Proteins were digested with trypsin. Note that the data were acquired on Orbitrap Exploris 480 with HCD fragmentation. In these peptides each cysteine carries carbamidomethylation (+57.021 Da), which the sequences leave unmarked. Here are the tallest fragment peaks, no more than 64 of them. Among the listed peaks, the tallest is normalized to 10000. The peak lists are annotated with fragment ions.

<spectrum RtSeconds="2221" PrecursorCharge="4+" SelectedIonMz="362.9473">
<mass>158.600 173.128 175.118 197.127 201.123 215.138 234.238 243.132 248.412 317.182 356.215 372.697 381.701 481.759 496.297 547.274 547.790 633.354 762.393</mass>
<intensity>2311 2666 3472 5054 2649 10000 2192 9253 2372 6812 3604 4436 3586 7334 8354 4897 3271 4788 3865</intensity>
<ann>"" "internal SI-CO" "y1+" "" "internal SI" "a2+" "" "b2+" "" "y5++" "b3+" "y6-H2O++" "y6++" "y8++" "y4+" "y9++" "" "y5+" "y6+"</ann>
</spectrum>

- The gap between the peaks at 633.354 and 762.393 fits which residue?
  The match is glutamate (E): gap 129.039, residue mass 129.043.

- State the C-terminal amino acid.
  R (arginine).

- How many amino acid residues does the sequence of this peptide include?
  Length: 12 residues.

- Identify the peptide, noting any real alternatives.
  LEIMSIEHALHR 0.99

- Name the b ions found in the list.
  b2 and b3.

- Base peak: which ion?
  The ion observed at m/z 215.138 is a2+. It represents the first 2 residues (LE), charge 1+, minus CO.